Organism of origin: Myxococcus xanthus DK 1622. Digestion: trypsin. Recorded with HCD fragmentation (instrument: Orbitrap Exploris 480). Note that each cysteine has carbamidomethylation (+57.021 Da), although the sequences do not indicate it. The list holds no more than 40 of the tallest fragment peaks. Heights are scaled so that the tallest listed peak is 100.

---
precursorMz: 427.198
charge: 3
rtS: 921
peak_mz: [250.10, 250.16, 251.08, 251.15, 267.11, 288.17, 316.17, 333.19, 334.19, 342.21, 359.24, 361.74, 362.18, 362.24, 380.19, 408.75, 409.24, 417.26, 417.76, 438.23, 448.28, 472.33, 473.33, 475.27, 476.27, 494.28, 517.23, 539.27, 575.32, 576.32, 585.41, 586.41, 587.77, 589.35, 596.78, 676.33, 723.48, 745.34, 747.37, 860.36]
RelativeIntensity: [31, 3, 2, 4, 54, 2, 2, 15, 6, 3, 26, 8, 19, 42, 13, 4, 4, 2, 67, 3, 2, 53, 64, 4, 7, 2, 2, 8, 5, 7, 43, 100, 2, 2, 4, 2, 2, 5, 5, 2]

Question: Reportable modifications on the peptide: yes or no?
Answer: No, none.

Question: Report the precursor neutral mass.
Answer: The calculation (m/z − 1.00728) × 3 returns 1278.572 Da.

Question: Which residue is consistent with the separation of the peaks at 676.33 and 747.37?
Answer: Between the peaks lies a gap of 71.04, matching alanine (A), for which the residue mass is 71.04.

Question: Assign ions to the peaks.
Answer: 333.19 (y(2)+); 676.33 (y(5)+); 747.37 (y(6)+); 438.23 (y(7)++); 539.27 (y(9)++); 596.78 (y(10)++); 267.11 (b(5)++); 316.17 (y(2)-NH3+); 587.77 (y(10)-H2O++)

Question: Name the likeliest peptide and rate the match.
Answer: SDSDKADLDWK
Probability: 0.99
Likely interfering peptide: EHILLAR [z=2] - 359.24 (y(3)+); 380.19 (b(3)+); 472.33 (y(4)+); 585.41 (y(5)+)